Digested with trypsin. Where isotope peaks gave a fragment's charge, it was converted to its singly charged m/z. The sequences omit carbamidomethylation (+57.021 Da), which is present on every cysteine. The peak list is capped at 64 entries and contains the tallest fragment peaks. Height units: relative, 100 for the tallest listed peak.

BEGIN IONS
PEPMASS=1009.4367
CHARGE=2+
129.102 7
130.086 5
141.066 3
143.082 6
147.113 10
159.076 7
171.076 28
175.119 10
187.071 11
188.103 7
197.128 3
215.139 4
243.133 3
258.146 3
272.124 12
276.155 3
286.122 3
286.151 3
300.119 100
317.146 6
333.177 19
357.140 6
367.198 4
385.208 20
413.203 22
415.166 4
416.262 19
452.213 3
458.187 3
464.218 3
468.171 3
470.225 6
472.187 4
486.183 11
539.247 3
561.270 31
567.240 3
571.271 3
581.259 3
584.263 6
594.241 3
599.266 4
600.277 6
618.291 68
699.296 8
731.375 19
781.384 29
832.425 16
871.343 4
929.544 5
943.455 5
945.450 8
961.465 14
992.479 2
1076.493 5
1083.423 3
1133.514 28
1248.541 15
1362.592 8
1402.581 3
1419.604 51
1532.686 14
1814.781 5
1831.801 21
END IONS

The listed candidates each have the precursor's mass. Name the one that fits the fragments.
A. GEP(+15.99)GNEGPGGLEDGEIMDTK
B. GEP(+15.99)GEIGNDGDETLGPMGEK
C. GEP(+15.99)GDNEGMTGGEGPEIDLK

GEP(+15.99)GEIGNDGDETLGPMGEK, listed as B. Number of matched b and y ions: 5 for A, 21 for B and 5 for C.

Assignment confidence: 0.90
Fragment assignments: 129.102 [y1-H2O], 130.086 [y1-NH3], 143.082 [internal P(+15.99)G-CO], 147.113 [y1], 159.076 [a2], 171.076 [internal P(+15.99)G], 187.071 [b2], 197.128 [internal TL-H2O], 215.139 [internal TL], 243.133 [internal EI], 258.146 [y2-H2O], 272.124 [a3], 276.155 [y2], 286.122 [internal GPM], 300.119 [b3], 333.177 [y3], 357.140 [b4], 413.203 [internal P(+15.99)GEI], 415.166 [internal PMGE], 458.187 [a5], 464.218 [y4], 468.171 [b5-H2O], 470.225 [internal P(+15.99)GEIG], 486.183 [b5], 561.270 [y5], 571.271 [a6], 581.259 [b6-H2O], 599.266 [b6], 600.277 [y6-H2O], 618.291 [y6], 731.375 [y7], 832.425 [y8], 943.455 [y9-H2O], 961.465 [y9], 1076.493 [y10], 1133.514 [y11], 1248.541 [y12], 1362.592 [y13], 1402.581 [y14-NH3], 1419.604 [y14], 1532.686 [y15], 1814.781 [y18-NH3], 1831.801 [y18]